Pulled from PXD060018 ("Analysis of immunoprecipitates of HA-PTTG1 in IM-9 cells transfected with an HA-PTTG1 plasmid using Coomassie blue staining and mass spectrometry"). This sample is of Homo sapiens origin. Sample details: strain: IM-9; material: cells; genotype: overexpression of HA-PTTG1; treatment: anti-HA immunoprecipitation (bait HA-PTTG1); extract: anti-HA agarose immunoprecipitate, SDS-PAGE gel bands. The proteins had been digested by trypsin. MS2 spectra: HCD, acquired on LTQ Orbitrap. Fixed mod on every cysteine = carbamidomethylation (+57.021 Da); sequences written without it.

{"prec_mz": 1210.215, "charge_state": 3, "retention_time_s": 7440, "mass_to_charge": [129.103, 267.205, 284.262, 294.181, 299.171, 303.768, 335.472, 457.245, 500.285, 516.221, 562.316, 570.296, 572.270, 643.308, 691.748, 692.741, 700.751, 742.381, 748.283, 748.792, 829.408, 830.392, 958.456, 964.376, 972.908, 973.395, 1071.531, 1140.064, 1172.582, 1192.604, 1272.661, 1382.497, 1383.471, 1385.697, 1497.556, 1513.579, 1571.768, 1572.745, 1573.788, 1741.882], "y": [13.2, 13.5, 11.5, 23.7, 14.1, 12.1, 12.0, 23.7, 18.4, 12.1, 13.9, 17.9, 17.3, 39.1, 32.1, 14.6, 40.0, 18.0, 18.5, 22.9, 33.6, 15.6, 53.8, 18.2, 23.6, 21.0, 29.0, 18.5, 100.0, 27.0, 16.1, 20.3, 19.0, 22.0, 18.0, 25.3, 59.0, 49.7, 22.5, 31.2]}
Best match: no peptide assigned